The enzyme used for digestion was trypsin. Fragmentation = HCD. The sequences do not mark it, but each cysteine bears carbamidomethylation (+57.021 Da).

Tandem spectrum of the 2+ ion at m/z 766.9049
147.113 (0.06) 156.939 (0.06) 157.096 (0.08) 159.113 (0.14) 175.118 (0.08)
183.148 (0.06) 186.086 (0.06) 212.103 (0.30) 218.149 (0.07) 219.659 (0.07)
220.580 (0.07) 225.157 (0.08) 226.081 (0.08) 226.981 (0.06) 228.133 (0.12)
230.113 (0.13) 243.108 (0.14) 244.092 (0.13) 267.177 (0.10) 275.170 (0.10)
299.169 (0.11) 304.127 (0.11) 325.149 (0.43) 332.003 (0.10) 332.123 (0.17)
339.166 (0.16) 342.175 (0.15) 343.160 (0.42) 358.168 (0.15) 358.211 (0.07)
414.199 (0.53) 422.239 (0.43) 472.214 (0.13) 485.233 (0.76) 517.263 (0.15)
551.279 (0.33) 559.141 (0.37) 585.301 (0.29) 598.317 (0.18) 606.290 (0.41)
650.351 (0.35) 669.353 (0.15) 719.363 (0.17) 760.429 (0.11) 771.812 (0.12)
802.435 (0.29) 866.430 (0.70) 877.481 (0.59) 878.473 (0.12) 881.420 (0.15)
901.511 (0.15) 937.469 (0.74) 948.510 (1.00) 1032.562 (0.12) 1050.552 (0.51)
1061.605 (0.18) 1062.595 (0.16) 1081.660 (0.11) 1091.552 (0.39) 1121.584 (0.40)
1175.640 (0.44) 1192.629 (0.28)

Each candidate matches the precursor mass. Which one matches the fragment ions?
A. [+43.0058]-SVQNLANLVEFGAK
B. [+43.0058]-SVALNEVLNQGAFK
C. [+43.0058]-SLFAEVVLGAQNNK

A

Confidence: high
Labelled peaks:
147.113	y1
212.103	b2-H2O
218.149	y2
230.113	b2
275.170	y3
299.169	int NLA
342.175	int VQN
358.168	b3
422.239	y4
472.214	b4
551.279	y5
585.301	b5
650.351	y6
866.430	b8-NH3
877.481	y8
948.510	y9
1061.605	y10
1175.640	y11